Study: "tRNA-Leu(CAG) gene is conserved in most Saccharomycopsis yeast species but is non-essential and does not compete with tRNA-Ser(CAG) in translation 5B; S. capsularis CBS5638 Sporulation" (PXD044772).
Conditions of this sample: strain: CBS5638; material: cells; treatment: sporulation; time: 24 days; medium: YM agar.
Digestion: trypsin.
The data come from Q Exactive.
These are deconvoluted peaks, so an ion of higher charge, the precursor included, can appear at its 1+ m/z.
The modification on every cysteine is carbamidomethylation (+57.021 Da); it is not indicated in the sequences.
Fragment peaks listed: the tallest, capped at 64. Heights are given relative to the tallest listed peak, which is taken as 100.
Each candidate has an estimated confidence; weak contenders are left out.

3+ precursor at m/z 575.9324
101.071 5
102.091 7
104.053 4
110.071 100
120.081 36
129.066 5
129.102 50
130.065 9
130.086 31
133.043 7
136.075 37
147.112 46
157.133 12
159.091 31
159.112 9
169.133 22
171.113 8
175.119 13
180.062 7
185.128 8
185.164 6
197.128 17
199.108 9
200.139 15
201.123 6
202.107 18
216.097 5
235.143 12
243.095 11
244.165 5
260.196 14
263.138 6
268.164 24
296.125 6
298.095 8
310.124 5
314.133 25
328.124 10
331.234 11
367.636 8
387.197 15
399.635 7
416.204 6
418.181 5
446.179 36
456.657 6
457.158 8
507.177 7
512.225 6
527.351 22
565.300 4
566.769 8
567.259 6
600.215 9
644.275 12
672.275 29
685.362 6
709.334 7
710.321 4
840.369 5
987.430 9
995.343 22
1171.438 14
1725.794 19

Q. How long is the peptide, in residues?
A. Peptide length = 14 residues.

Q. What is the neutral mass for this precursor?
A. It comes to 1724.775 Da, via (m/z − 1.00728) × 3.

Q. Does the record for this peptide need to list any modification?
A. Yes. Mods: oxidation on M3.

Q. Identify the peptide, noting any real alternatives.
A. HCM(ox)THDNTWPVALK
Chance of being right: 0.99

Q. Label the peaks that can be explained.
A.
y1 147.112
y2 260.196
y3 331.234
y5 527.351
b2 298.095
b6++ 399.635
b7++ 456.657
b8++ 507.177
b9++ 600.215
y1-H2O 129.102
y1-NH3 130.086
b8-H2O 995.343
internal PVA 268.164
Imm-M 104.053
Imm-H 110.071
Imm-C(cam) 133.043
Imm-W 159.091

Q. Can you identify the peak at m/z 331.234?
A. mz=331.234; ion=y3; description=the last 3 residues (ALK), charge 1+